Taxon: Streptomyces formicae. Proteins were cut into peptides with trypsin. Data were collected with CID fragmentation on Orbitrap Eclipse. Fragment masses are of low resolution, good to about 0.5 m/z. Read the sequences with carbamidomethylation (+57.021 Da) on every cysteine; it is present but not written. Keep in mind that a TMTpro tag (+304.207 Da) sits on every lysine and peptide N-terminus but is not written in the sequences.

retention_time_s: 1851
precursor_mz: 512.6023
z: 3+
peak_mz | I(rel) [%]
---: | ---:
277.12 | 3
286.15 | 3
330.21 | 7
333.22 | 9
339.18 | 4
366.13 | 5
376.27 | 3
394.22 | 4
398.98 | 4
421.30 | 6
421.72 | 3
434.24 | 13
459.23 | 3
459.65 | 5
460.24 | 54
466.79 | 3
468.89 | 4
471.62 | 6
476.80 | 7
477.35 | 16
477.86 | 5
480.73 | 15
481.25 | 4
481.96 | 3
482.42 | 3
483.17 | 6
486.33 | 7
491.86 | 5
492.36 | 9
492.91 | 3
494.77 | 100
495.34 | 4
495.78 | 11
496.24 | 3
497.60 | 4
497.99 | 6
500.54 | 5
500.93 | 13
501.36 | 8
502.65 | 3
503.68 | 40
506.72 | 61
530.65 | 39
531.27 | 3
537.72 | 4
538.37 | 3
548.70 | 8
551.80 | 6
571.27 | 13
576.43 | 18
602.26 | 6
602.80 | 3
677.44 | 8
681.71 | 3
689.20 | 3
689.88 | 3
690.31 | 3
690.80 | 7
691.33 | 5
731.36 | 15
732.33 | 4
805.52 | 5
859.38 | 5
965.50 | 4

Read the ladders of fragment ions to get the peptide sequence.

A neutral mass of 1534.785 Da follows from the precursor at m/z 512.6023 with charge 3+.

Starting from water plus a proton (19.018), the y series reads from the C-terminus:
y? 333.22: +314.20 = a gap that fits Q + W (order open)
y? 434.24: +101.02 = T
y? 571.27: +137.03 = H
y? 731.36: +160.09 = C(+57.02)
y? 859.38: +128.02 = Q
Delta (MH+ - last y): 676.41 = possibly W + W, after taking off the terminal +304.21

b-ion series, N-terminus onward, starting at 1.007 (a proton):
b1 376.27: +375.26 = A with the terminal +304.21
b2 477.35: +101.08 = T
b3 576.43: +99.08 = V
b4 677.44: +101.01 = T
b5 805.52: +128.08 = Q
b6 965.50: +159.98 = C(+57.02)

What the steps support is ATVTQCHT<314.20>; they leave the rest open.

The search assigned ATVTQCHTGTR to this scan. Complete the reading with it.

314.20 = GTR (calculated 314.170)
The whole peptide comes to 1534.785 Da, against 1534.785 measured.

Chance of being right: 99%
Peak annotations: 286.15 = y5++; 333.22 = y3; 376.27 = b1; 434.24 = y4; 477.35 = b2; 480.73 = y8++; 506.72 = prec-H2O+++; 530.65 = y9++; 551.80 = b7++; 571.27 = y5; 576.43 = b3; 677.44 = b4; 731.36 = y6; 732.33 = y6 M+1; 805.52 = b5; 859.38 = y7; 965.50 = b6